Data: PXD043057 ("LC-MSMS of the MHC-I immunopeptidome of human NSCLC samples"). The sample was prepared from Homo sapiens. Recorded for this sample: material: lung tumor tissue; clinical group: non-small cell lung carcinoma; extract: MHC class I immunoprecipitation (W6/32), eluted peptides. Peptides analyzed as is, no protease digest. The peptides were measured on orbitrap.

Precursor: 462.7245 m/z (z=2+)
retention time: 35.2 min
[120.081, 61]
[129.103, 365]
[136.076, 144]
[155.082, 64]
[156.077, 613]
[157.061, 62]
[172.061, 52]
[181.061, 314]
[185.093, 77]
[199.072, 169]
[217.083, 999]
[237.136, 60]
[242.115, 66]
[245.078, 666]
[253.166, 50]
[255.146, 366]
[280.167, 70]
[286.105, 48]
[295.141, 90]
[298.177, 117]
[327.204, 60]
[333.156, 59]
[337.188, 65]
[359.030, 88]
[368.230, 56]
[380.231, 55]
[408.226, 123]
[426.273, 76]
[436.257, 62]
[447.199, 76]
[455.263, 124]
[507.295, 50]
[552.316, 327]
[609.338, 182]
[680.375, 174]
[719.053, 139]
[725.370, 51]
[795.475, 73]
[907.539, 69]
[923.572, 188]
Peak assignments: 155.082: internal GP; 156.077: y1; 185.093: internal PS; 217.083: a2; 237.136: y2-H2O; 242.115: internal GPS; 245.078: b2; 255.146: y2; 280.167: internal PSI-H2O; 298.177: internal PSI; 368.230: y3; 455.263: y4; 552.316: y5; 609.338: y6; 680.375: y7
Putative peptide: DEAGPSIVH
P(correct): 99%
Lower-ranked matches: none
Modifications: none; Chemical formula: C39H61N11O15; Monoisotopic mass: 923.4349 Da; Error: -0.4 ppm; Cleavages seen: 7 of 8; Precursor neutral mass: 923.434 Da